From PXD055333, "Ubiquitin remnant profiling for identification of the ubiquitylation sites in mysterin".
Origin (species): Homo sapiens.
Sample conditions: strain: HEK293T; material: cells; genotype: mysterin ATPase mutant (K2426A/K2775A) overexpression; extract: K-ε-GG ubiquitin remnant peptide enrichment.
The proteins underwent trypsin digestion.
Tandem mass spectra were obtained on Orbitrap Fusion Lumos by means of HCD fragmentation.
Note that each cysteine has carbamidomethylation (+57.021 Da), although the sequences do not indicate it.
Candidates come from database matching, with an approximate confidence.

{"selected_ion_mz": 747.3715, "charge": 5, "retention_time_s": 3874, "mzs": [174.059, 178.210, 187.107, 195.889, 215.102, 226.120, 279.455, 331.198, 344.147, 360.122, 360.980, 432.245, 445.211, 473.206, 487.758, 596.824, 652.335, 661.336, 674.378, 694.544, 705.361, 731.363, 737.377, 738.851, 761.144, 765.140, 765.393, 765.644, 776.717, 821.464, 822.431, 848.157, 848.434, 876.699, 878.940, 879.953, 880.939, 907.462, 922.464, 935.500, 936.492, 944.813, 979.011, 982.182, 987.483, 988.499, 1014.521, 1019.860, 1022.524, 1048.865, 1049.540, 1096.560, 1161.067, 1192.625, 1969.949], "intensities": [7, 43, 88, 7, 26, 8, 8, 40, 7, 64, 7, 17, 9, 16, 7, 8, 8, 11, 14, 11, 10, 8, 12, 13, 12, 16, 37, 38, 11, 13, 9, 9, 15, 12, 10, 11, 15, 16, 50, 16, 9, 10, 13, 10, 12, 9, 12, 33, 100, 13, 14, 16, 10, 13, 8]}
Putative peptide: DVEGSTSPQIGDKVEFSISDK(gg)QRPGQQVATCVR (90%)
Mods: a diglycine remnant of ubiquitin on K21
Chemical formula: C155H254N48O57S
Calculated monoisotopic mass: 3731.8173 Da
Precursor error: +1.0 ppm
Share of listed intensity explained: 35%
Species: Homo sapiens
Order not shown by the fragments: D1-V2, G4-T6, P8-Q9, I10-F16, D20-Q27, V28-R33
Peak identities: 187.107 [a2], 215.102 [b2], 344.147 [b3], 705.361 [y6], 878.940 [y14 2+], 922.464 [y15 2+], 944.813 [y24 3+], 979.011 [y16 2+], 1019.860 [y26 3+], 1022.524 [y17 2+], 1048.865 [y27 3+]